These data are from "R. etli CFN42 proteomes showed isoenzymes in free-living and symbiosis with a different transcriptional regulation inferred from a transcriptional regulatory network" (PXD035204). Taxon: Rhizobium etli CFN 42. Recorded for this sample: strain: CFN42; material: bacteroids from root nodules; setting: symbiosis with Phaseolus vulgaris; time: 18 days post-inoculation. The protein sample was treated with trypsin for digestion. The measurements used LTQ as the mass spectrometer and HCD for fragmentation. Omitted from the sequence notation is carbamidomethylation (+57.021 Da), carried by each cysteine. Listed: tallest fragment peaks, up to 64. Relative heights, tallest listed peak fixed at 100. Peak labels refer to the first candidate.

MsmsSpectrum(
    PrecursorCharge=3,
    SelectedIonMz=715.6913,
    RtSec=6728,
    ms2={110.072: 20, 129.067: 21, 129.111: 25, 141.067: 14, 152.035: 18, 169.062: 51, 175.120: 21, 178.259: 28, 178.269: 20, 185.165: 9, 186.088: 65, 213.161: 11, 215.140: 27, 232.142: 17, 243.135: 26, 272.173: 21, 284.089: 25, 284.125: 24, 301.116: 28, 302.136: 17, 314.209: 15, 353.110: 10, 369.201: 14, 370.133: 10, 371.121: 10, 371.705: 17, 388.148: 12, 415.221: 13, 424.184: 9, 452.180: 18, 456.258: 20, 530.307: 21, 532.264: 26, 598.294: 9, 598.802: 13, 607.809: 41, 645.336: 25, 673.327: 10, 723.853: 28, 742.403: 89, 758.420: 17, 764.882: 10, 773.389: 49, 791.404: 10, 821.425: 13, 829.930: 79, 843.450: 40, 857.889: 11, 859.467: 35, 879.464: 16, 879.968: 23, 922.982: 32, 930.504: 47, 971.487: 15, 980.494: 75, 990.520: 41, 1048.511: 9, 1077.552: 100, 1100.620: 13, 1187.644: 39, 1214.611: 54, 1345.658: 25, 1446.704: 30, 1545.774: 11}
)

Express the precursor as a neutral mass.
That works out to 2144.052 Da: (m/z − 1.00728) × 3.

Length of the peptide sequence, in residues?
Number of residues: 19.

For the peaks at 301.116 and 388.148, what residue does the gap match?
With a residue mass of 87.032, serine (S) matches the gap of 87.032.

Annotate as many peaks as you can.
mz,ion
110.072,imm(H)
169.062,b2-NH3
175.120,y1
185.165,internal VI-CO
186.088,b2
213.161,internal VI
232.142,y2
284.089,b3-NH3
284.125,internal DSV-H2O
301.116,b3
302.136,internal DSV
314.209,internal IVT
369.201,y3
370.133,b4-H2O
371.121,b4-NH3
371.705,y6²⁺
388.148,b4
415.221,internal DSVI
532.264,y4
598.802,y10-H2O²⁺
607.809,y10²⁺
673.327,y11²⁺
723.853,y12²⁺
742.403,y6
764.882,y13-NH3²⁺
773.389,y13²⁺
821.425,y14-NH3²⁺
829.930,y14²⁺
843.450,y7
879.464,y15²⁺
879.968,y15²⁺ isotope
922.982,y16²⁺
971.487,y17-H2O²⁺
980.494,y17²⁺
990.520,y8
1077.552,y9
1214.611,y10
1345.658,y11
1446.704,y12
1545.774,y13

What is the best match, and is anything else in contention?
GQDSVIVTMHSFTPIYHGR (very high)